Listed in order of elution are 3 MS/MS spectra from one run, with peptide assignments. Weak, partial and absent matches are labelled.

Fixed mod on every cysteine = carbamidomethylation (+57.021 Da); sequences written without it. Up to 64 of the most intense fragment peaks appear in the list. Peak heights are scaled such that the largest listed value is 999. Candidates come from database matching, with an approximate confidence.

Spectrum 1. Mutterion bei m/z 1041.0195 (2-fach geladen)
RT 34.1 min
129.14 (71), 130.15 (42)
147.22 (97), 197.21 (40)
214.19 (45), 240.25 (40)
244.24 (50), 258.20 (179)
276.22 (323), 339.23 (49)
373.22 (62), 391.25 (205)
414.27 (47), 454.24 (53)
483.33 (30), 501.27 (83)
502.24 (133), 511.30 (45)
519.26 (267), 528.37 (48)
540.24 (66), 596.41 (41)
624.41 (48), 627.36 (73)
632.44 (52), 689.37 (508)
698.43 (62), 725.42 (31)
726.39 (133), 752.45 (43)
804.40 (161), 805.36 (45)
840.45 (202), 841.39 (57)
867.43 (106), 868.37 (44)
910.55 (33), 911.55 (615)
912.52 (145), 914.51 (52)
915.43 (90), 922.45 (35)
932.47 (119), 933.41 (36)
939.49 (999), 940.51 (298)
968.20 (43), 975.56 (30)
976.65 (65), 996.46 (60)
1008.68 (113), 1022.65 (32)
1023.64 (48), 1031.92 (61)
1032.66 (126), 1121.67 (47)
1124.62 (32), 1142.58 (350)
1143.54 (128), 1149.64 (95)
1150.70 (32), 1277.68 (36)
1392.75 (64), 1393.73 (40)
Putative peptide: GRYYSVNVPIQDGIQDEK - 0.60
Peak assignments:
  922.45 b8-NH3
  1142.58 y10
  1277.68 b11

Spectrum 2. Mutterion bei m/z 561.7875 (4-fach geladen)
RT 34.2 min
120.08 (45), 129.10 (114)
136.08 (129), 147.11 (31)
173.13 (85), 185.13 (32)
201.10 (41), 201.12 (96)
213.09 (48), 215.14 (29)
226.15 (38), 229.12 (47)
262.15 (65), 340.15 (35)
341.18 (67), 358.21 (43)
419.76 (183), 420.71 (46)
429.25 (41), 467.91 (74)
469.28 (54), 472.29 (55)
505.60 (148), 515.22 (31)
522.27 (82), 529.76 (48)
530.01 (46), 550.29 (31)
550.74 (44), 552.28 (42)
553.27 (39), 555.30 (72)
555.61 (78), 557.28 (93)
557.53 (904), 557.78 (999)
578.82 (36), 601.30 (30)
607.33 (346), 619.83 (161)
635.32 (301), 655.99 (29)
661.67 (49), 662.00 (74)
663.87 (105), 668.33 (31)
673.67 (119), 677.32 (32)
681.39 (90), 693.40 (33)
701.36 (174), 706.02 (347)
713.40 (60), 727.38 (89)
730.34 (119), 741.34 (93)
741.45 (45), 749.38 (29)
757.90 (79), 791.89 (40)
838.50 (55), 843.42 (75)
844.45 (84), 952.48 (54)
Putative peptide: KPDPYELYEKSRAIYESR - 0.99
Share of listed intensity explained: 64%; Stretches of unproven order: P4-Y5, K10-E16, S17-R18
Peak assignments:
  136.08 imm. Y
  185.13 internal-AI
  213.09 internal-PD
  226.15 b2
  262.15 y2
  341.18 b3
  467.91 y11^3+
  505.60 y12^3+
  529.76 y17^4+
  530.01 y17^4+ iso1
  555.30 y9^2+
  557.28 precursor-H2O^4+
  557.53 precursor-NH3^4+
  557.78 precursor-NH3^4+ iso1
  601.30 b5
  619.83 y10^2+
  635.32 y15^3+
  661.67 b16^3+
  662.00 b16^3+ iso1
  673.67 y16^3+
  701.36 y11^2+
  706.02 y17^3+
  730.34 b6
  749.38 y12-NH3^2+
  757.90 y12^2+
  843.42 b7
  952.48 y15^2+

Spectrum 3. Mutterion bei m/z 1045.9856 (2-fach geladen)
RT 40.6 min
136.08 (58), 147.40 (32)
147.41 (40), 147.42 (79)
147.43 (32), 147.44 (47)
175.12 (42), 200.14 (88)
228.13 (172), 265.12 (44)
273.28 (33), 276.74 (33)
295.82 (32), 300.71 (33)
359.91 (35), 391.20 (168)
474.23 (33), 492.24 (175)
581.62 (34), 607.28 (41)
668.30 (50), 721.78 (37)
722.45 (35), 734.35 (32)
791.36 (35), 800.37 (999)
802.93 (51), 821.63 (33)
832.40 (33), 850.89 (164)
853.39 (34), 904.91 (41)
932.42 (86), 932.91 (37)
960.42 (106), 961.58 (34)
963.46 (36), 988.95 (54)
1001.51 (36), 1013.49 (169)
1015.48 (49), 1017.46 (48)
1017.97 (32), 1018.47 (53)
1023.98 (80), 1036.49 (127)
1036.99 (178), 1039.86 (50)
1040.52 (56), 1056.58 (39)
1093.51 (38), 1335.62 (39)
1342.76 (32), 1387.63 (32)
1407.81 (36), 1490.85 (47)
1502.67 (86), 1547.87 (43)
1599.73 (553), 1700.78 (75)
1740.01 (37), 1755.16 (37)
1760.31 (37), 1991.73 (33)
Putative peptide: NIYTPPDSSTSFIQDYSR - 0.90
Share of listed intensity explained: 59%; Stretches of unproven order: N1-I2, P6-T10, S11-I13, Q14-S17
Peak assignments:
  136.08 imm. Y
  175.12 y1
  200.14 a2
  228.13 b2
  265.12 internal-YT
  391.20 b3
  474.23 b4-H2O
  492.24 b4
  668.30 y5
  791.36 y14-H2O^2+
  800.37 y14^2+
  850.89 y15^2+
  932.42 y16^2+
  1015.48 y8
  1036.99 precursor-H2O^2+
  1502.67 y13
  1599.73 y14
  1700.78 y15

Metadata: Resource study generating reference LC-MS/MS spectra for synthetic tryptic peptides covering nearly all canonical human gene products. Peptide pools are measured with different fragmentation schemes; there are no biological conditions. Fragmentation technique: HCD. These are synthetic peptides, not a digest.